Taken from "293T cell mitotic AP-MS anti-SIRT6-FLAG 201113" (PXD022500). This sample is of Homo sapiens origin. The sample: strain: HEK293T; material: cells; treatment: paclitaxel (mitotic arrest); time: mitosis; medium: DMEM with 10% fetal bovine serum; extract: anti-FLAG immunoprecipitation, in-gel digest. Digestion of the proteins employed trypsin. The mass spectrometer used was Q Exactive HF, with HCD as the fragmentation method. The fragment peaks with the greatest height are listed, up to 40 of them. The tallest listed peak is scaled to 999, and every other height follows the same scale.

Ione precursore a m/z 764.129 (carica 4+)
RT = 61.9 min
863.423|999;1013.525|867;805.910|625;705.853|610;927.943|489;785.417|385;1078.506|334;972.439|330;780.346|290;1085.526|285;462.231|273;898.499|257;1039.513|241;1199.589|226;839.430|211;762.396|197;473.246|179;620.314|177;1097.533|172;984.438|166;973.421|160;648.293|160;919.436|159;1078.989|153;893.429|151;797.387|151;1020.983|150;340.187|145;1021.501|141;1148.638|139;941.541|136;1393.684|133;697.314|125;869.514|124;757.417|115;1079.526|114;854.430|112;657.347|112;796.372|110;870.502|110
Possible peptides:
1. GELRDTILDWEDSLPD(-18.01)RDLALADEASR (prob. 20%)
2. GELRDTILDWEDSLPDRD(-18.01)LALADEASR (prob. 15%)
Precursor neutral mass: 3052.487 Da
Fragment matches, taking the likeliest candidate:
863.423	y16++
1013.525	b9+
805.910	y15++
705.853	y13++
927.943	y17++
785.417	b7+
1078.506	y19++
462.231	y4+
898.499	b8+
762.396	y14++
648.293	y6+
919.436	b16++
797.387	y15-NH3++
1020.983	y18++
1393.684	y13-NH3+
757.417	a7+
870.502	a8+